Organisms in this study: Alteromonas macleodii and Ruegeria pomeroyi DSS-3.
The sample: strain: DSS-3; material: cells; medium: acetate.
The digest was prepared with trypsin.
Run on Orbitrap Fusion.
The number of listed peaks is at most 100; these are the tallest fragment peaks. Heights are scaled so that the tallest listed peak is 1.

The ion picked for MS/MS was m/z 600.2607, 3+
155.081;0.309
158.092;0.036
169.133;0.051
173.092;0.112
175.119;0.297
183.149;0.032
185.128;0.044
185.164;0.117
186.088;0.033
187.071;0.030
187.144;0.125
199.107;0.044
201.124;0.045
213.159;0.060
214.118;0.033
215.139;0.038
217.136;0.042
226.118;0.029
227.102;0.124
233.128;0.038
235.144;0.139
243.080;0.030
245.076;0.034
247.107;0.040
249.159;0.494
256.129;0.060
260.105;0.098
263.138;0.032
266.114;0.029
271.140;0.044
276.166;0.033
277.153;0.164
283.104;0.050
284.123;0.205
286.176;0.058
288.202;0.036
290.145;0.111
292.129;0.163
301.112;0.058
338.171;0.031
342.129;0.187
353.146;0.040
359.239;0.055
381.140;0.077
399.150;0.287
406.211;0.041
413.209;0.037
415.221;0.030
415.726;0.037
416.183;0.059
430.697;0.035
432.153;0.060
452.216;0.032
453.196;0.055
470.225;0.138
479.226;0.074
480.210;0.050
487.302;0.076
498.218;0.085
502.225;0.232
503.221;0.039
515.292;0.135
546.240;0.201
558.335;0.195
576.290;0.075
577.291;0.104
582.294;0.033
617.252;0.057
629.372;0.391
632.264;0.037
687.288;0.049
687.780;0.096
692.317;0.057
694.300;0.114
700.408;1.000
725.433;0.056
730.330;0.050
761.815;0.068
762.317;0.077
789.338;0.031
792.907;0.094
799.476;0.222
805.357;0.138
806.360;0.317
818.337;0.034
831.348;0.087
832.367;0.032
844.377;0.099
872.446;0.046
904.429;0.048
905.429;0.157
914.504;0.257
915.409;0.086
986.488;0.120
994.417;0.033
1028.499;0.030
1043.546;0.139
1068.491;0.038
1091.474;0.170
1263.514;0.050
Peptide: YLMQGDPYHC[Carbamidomethyl]QC[Carbamidomethyl]VK (confidence 0.99)
Mods: carbamidomethylation on C10 and carbamidomethylation on C12; Molecular formula: C77H115N21O23S3; Matched intensity: 17%; Bonds covered: 7 of 13; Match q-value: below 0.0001; Taxon: Ruegeria pomeroyi; Order taken from the database: Y1-L2, M3-Q4, G5-D6, C10-Q11, C12-K14
Fragment ions: {"a2": 249.159, "b2": 277.153, "y3": 406.211, "y6^2": 416.183, "y8^2": 546.240, "y10^2": 632.264, "y11-H2O^2": 687.288, "y11-NH3^2": 687.780, "y5": 694.300, "y12^2": 761.815, "y12^2 M+1": 762.317, "b7": 805.357, "y7": 994.417, "y8": 1091.474, "y10": 1263.514}
Looks chimeric with: TAIANLDPDDR, charge 2, m/z 600.80; its peaks: b2 173.092, y1 175.119, b3 286.176, y2 290.145, y4 502.225, y5 617.252, y6 730.330, y7 844.377, y8 915.409, y9 1028.499